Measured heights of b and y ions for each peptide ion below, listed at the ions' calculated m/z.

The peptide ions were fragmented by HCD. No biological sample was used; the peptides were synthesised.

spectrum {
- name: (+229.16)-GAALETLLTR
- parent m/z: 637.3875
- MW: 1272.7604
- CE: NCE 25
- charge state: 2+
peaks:
175.119 (int. 83) [y1]
276.167 (int. 12) [y2]
287.192 (int. 16) [b1]
358.229 (int. 31) [b2]
429.266 (int. 24) [b3]
542.350 (int. 20) [b4]
603.382 (int. 100) [y5]
671.393 (int. 89) [b5]
772.440 (int. 21) [b6]
885.524 (int. 20) [b7]
998.608 (int. 18) [b8]
1099.656 (int. 24) [b9]
}

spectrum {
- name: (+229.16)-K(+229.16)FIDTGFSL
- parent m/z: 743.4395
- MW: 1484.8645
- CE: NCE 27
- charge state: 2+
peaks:
132.102 (int. 1) [y1]
219.134 (int. 14) [y2]
366.202 (int. 2) [y3]
481.807 (int. 100) [b4++]
524.271 (int. 3) [y5]
532.331 (int. 18) [b5++]
560.842 (int. 36) [b6++]
587.428 (int. 6) [b1]
634.376 (int. 97) [b7++]
639.298 (int. 1) [y6]
677.892 (int. 85) [b8++]
847.581 (int. 4) [b3]
962.608 (int. 5) [b4]
1063.655 (int. 2) [b5]
1120.677 (int. 3) [b6]
1267.745 (int. 4) [b7]
}

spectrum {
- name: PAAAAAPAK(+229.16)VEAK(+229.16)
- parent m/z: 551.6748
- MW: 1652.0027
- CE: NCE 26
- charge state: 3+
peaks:
169.097 (int. 15) [b2]
240.134 (int. 16) [b3]
311.171 (int. 16) [b4]
376.276 (int. 6) [y1]
382.208 (int. 18) [b5]
453.246 (int. 32) [b6]
489.800 (int. 3) [b9++]
576.355 (int. 5) [y3]
600.889 (int. 100) [y7++]
636.408 (int. 32) [y8++]
671.927 (int. 26) [y9++]
707.445 (int. 16) [y10++]
742.964 (int. 23) [y11++]
778.482 (int. 8) [y12++]
}

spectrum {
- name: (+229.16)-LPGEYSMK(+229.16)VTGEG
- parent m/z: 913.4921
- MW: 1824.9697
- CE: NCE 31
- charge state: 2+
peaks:
343.254 (int. 100) [b1]
363.151 (int. 1) [y4]
440.307 (int. 2) [b2]
497.328 (int. 2) [b3]
626.371 (int. 6) [b4]
682.886 (int. 15) [b8++]
732.420 (int. 17) [b9++]
742.369 (int. 22) [y12++]
782.944 (int. 13) [b10++]
789.434 (int. 3) [b5]
811.455 (int. 5) [b11++]
819.477 (int. 5) [y6]
875.976 (int. 18) [b12++]
876.466 (int. 15) [b6]
950.518 (int. 3) [y7]
1007.507 (int. 2) [b7]
1037.550 (int. 5) [y8]
1200.613 (int. 6) [y9]
1386.677 (int. 2) [y11]
1483.730 (int. 47) [y12]
}

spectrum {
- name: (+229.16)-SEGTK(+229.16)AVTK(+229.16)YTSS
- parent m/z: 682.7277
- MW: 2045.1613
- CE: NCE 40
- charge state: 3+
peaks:
193.082 (int. 8) [y2]
317.202 (int. 51) [b1]
446.245 (int. 59) [b2]
481.290 (int. 55) [b5++]
503.266 (int. 7) [b3]
516.808 (int. 100) [b6++]
566.342 (int. 60) [b7++]
604.314 (int. 17) [b4]
616.866 (int. 40) [b8++]
721.935 (int. 15) [y9++]
800.969 (int. 40) [y11++]
814.451 (int. 30) [y5]
865.490 (int. 22) [y12++]
915.498 (int. 57) [y6]
961.572 (int. 16) [b5]
1014.567 (int. 24) [y7]
1032.609 (int. 21) [b6]
1085.604 (int. 24) [y8]
1131.677 (int. 13) [b7]
}

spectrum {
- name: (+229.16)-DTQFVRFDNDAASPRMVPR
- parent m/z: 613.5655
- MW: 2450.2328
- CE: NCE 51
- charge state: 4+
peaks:
175.119 (int. 92) [y1]
272.172 (int. 75) [y2]
345.197 (int. 77) [b1]
371.240 (int. 22) [y3]
378.221 (int. 13) [y6++]
421.737 (int. 5) [y7++]
446.245 (int. 53) [b2]
457.255 (int. 4) [y8++]
488.774 (int. 14) [b6++]
492.774 (int. 30) [y9++]
502.281 (int. 51) [y4]
574.303 (int. 100) [b3]
607.309 (int. 8) [y11++]
619.822 (int. 47) [b8++]
664.822 (int. 2) [y12++]
669.339 (int. 2) [y17+++]
676.843 (int. 16) [b9++]
721.372 (int. 45) [b4]
734.357 (int. 52) [b10++]
769.875 (int. 4) [b11++]
805.394 (int. 4) [b12++]
820.440 (int. 10) [b5]
}

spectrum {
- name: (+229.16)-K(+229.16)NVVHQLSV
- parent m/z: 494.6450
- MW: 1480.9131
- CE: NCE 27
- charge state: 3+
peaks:
118.086 (int. 2) [y1]
205.118 (int. 19) [y2]
318.202 (int. 6) [y3]
400.773 (int. 4) [b3++]
450.308 (int. 23) [b4++]
518.837 (int. 100) [b5++]
582.866 (int. 59) [b6++]
639.408 (int. 19) [b7++]
682.924 (int. 4) [b8++]
}

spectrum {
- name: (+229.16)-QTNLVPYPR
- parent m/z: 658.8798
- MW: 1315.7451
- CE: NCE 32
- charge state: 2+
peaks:
175.119 (int. 96) [y1]
272.172 (int. 14) [y2]
358.229 (int. 20) [b1]
459.276 (int. 11) [b2]
532.288 (int. 39) [y4]
573.319 (int. 29) [b3]
631.356 (int. 15) [y5]
686.403 (int. 65) [b4]
744.440 (int. 11) [y6]
785.472 (int. 100) [b5]
858.483 (int. 17) [y7]
959.531 (int. 45) [y8]
1045.588 (int. 25) [b7]
}

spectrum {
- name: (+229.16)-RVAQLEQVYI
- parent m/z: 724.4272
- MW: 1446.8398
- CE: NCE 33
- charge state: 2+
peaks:
132.102 (int. 2) [y1]
295.165 (int. 22) [y2]
386.271 (int. 2) [b1]
399.263 (int. 2) [b5++]
463.785 (int. 16) [b6++]
527.814 (int. 100) [b7++]
556.377 (int. 1) [b3]
577.348 (int. 75) [b8++]
658.880 (int. 29) [b9++]
684.435 (int. 2) [b4]
797.519 (int. 2) [b5]
926.562 (int. 7) [b6]
1054.621 (int. 10) [b7]
1153.689 (int. 9) [b8]
}

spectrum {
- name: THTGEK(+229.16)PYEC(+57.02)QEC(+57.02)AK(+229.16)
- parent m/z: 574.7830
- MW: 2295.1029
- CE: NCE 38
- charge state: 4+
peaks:
239.114 (int. 73) [b2]
295.166 (int. 3) [b6+++]
304.175 (int. 12) [y3++]
327.517 (int. 5) [b7+++]
340.162 (int. 14) [b3]
376.276 (int. 80) [y1]
442.245 (int. 54) [b6++]
447.313 (int. 100) [y2]
490.772 (int. 7) [b7++]
526.226 (int. 6) [b5]
572.303 (int. 24) [b8++]
607.344 (int. 81) [y3]
636.825 (int. 36) [b9++]
707.321 (int. 4) [y9++]
716.840 (int. 14) [b10++]
736.386 (int. 28) [y4]
780.869 (int. 7) [b11++]
845.391 (int. 6) [b12++]
864.445 (int. 4) [y5]
883.484 (int. 8) [b6]
}

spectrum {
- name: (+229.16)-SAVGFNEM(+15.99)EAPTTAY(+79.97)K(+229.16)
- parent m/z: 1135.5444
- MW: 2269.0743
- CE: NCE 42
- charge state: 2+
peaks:
317.202 (int. 62) [b1]
376.276 (int. 50) [y1]
388.239 (int. 100) [b2]
487.308 (int. 61) [b3]
544.329 (int. 53) [b4]
619.305 (int. 27) [y2]
690.343 (int. 24) [y3]
691.398 (int. 24) [b5]
791.390 (int. 18) [y4]
805.441 (int. 25) [b6]
892.438 (int. 5) [y5]
934.483 (int. 22) [b7]
989.491 (int. 28) [y6]
1060.528 (int. 12) [y7]
1081.519 (int. 1) [b8]
1210.561 (int. 2) [b9]
}

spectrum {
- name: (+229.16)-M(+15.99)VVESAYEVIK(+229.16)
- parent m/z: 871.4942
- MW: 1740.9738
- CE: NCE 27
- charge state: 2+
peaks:
376.276 (int. 100) [y1]
377.206 (int. 40) [b1]
476.274 (int. 25) [b2]
489.360 (int. 45) [y2]
575.342 (int. 29) [b3]
588.428 (int. 32) [y3]
704.385 (int. 28) [b4]
717.471 (int. 14) [y4]
791.417 (int. 10) [b5]
880.534 (int. 32) [y5]
951.571 (int. 20) [y6]
1025.517 (int. 11) [b7]
1038.603 (int. 32) [y7]
1154.560 (int. 19) [b8]
1167.646 (int. 40) [y8]
1253.629 (int. 14) [b9]
1266.714 (int. 25) [y9]
1365.783 (int. 17) [y10]
1366.713 (int. 24) [b10]
}